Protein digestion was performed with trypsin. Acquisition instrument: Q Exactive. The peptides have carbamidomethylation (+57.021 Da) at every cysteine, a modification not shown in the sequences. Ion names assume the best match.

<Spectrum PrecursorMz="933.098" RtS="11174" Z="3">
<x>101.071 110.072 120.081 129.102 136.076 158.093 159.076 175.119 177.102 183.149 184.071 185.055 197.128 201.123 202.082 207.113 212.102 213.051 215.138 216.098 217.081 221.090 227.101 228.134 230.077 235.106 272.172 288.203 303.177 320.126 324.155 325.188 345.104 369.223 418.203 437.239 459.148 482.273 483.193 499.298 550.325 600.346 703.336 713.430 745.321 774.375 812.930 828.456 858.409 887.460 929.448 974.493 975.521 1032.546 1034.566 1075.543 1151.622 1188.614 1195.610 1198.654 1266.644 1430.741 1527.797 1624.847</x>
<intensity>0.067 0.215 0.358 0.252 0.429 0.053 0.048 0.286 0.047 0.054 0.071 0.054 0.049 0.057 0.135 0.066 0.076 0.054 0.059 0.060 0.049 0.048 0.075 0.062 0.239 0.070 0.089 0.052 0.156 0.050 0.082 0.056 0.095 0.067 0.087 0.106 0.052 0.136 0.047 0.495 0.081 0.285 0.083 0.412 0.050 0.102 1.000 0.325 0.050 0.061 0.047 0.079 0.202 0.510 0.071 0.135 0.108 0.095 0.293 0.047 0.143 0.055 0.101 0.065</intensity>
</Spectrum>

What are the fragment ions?
175.119 (y1 +R), 288.203 (y2 +L), 499.298 (y4 +PN), 600.346 (y5 +T), 713.430 (y6 +L), 828.456 (y7 +D), 975.521 (y8 +F), 1032.546 (y9 +G), 1195.610 (y10 +Y), 1266.644 (y11 +A), 230.077 (b2 +ND), 345.104 (b3 +D), 459.148 (b4 +N), 158.093 (y1-NH3), 482.273 (y4-NH3), 213.051 (b2-NH3), 202.082 (a2), 159.076 (int. TG), 197.128 (int. LT-H2O), 207.113 (int. AY-CO), 212.102 (int. PN), 215.138 (int. LT), 216.098 (int. SQ), 221.090 (int. YG), 228.134 (int. NL), 235.106 (int. AY), 320.126 (int. GFD), 325.188 (int. PNL), 101.071 (imm(Q)), 110.072 (imm(H)), 120.081 (imm(F)), 136.076 (imm(Y))

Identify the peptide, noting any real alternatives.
{"NDDNSQFGSHTTGGLAYGFDLTPNLR": 0.99}

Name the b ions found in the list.
b2, b3 and b4.

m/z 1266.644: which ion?
The peak at m/z 1266.644 belongs to y11, i.e. the last 11 residues (AYGFDLTPNLR), charge 1+.